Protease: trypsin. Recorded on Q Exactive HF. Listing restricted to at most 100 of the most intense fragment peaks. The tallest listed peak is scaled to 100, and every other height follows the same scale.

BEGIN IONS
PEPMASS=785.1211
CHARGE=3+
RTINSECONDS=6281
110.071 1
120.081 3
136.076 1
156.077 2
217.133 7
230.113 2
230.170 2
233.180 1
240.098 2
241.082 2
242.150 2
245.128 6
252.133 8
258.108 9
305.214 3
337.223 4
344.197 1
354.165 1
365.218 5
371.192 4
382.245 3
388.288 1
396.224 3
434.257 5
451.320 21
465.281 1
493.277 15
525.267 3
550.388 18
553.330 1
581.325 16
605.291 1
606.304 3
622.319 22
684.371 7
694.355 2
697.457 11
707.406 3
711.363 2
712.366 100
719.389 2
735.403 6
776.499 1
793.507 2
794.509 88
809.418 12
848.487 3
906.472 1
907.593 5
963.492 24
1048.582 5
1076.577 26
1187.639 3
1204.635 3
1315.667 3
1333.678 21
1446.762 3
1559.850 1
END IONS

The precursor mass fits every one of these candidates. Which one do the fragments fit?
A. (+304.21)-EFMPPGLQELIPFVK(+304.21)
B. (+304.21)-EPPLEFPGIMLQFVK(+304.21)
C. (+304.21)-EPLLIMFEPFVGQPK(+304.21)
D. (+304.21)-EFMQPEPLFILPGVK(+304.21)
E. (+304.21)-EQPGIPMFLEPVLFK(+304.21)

Chosen: A ((+304.21)-EFMPPGLQELIPFVK(+304.21)). b and y ions matched to peaks: 16 for A, 4 for B, 2 for C, 5 for D and 5 for E.

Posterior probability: 0.99
Fragment annotation: imm(F) at 120.081, internal PF-CO at 217.133, internal QE-CO at 230.113, internal QE-H2O at 240.098, internal LQ at 242.150, internal PF at 245.128, internal PPG at 252.133, internal QE at 258.108, intact tag at 305.214, internal PFV at 344.197, internal PPGL at 365.218, internal LQE at 371.192, internal PGLQ at 396.224, b1 at 434.257, y1 at 451.320, internal PPGLQ at 493.277, internal PGLQE at 525.267, y2 at 550.388, a2 at 553.330, b2 at 581.325, internal PPGLQE at 622.319, a3 at 684.371, b3-H2O at 694.355, y3 at 697.457, b3 at 712.366, y4-H2O at 776.499, y4 at 794.509, b4 at 809.418, b5 at 906.472, y5 at 907.593, b6 at 963.492, a7 at 1048.582, b7 at 1076.577, b8 at 1204.635, b9-H2O at 1315.667, b9 at 1333.678, b10 at 1446.762, b11 at 1559.850